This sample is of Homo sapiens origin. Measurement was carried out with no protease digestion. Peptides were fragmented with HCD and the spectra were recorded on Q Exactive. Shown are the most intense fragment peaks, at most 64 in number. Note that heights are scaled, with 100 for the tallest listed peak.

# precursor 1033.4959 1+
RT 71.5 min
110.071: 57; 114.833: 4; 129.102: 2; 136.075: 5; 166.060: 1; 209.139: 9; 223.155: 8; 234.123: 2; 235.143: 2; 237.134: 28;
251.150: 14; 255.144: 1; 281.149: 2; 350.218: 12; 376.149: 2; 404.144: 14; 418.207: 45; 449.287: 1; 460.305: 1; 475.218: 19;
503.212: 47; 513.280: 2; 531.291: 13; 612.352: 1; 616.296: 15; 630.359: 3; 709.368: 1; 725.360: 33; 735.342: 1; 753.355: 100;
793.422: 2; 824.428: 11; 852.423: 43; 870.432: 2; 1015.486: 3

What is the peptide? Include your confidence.
(-17.03)-QEYVLHVY
P(correct): 99%

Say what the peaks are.
110.071 = immonium H | 136.075 = immonium Y | 209.139 = int(HV-CO) | 223.155 = int(LH-CO) | 237.134 = int(HV) | 251.150 = int(LH) | 281.149 = y2 | 350.218 = int(VLH) | 376.149 = a3 | 404.144 = b3 | 418.207 = y3 | 449.287 = int(VLHV) | 475.218 = a4 | 503.212 = b4 | 513.280 = y4-H2O | 531.291 = y4 | 616.296 = b5 | 630.359 = y5 | 725.360 = a6 | 735.342 = b6-H2O | 753.355 = b6 | 793.422 = y6 | 824.428 = a7 | 852.423 = b7 | 1015.486 = precursor-H2O

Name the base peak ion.
m/z 753.355 represents b6, namely the first 6 residues (QEYVLH), charge 1+.

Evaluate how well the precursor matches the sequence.
m/z (calc) = 1033.4989; error = -2.9 ppm.